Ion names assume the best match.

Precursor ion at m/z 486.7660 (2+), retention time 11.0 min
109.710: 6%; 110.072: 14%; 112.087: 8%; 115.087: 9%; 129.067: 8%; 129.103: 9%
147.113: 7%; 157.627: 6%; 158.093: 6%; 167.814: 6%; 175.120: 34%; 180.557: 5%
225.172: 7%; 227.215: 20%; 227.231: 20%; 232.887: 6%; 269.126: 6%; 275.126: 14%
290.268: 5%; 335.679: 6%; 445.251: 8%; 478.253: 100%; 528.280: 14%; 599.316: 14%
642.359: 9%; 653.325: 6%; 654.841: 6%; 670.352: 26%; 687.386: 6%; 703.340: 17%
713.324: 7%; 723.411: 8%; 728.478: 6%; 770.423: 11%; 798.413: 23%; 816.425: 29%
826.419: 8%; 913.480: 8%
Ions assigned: y1+ +R 175.120, y4+ +AAQ 445.251, y6+ +EE 703.340, y7+ +L 816.425, b4+ 528.280, b5+ +A 599.316, b6+ +A 670.352, b6++ 335.679, b7+ +Q 798.413, y1-NH3+ 158.093, b6-NH3+ 653.325, a6+ 642.359, a7+ 770.423, prec-NH3++ 478.253, imm R-NH3 112.087
Top candidate: RLEEAAQR, 99%
Mods: none
Calculated mass: 971.5148 Da
Precursor error: +2.7 ppm
Cleavages seen: 6 of 7
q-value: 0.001
Protein: PAT complex subunit CCDC47 (ccdc47, Q66I12)
Position in protein: 458-465
Order taken from the database: none

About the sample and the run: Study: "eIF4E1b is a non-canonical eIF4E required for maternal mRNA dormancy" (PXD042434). The sample material stems from Danio rerio. Enzyme used for proteolysis: trypsin. Fragmented using HCD.